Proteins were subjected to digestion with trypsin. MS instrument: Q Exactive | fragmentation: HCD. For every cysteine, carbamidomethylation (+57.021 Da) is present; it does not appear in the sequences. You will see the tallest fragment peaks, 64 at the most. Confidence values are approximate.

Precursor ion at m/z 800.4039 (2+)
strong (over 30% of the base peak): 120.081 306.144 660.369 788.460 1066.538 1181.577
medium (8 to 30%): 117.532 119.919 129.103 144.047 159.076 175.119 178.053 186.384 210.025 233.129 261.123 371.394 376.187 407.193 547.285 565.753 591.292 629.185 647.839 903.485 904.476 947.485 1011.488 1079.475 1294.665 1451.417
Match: TGFIDYDKLAETAR
Confidence: high
Other possibilities: -
Modified residues: none
Molecular formula: C71H110N18O24
Calculated monoisotopic mass: 1598.7940 Da
Precursor error: -0.5 ppm
Share of listed intensity explained: 72%
Bonds covered: 9 of 13
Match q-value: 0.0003
Neutral mass: 1598.793 Da
Order taken from the database: T1-G2, A10-A13
Assignments: 175.12 is y1, 547.29 is y5, 660.37 is y6, 788.46 is y7, 903.49 is y8, 1066.54 is y9, 1181.58 is y10, 591.29 is y10++, 1294.67 is y11, 647.84 is y11++, 159.08 is b2, 306.14 is b3, 376.19 is int FID, 407.19 is int YDK, 120.08 is immonium F